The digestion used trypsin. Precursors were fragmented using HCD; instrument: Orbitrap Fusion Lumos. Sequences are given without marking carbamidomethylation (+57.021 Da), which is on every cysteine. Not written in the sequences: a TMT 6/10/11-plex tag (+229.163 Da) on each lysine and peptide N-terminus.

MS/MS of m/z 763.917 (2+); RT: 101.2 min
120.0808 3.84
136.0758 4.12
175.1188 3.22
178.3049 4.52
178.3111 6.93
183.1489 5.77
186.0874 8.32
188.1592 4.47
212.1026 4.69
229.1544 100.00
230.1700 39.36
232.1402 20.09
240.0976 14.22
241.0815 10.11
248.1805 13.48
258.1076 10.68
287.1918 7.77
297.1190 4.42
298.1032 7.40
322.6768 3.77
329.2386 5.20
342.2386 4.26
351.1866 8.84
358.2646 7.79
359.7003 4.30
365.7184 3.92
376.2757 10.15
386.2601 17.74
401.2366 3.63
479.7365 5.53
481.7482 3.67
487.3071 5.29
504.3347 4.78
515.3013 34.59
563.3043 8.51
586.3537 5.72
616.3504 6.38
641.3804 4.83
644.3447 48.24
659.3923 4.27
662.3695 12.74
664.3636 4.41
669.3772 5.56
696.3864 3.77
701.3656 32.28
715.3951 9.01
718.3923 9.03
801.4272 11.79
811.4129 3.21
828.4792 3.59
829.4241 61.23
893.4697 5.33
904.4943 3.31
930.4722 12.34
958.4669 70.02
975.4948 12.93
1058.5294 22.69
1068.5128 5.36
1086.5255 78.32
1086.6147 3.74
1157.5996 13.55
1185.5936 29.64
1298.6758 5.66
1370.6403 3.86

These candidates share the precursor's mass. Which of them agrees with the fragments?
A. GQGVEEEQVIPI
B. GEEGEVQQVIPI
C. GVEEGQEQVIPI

C fits best. Matching b and y ions: 8 for A, 7 for B and 12 for C.

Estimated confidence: 99%
Peak identities: 186.0874 is internal GQ | 229.1544 is y2 | 230.1700 is cleaved tag | 240.0976 is internal QE-H2O | 258.1076 is internal QE | 287.1918 is b1 | 342.2386 is y3 | 358.2646 is a2 | 386.2601 is b2 | 487.3071 is a3 | 515.3013 is b3 | 616.3504 is a4 | 644.3447 is b4 | 701.3656 is b5 | 801.4272 is a6 | 811.4129 is b6-H2O | 829.4241 is b6 | 930.4722 is a7 | 958.4669 is b7 | 1058.5294 is a8 | 1068.5128 is b8-H2O | 1086.5255 is b8 | 1157.5996 is a9 | 1185.5936 is b9 | 1298.6758 is b10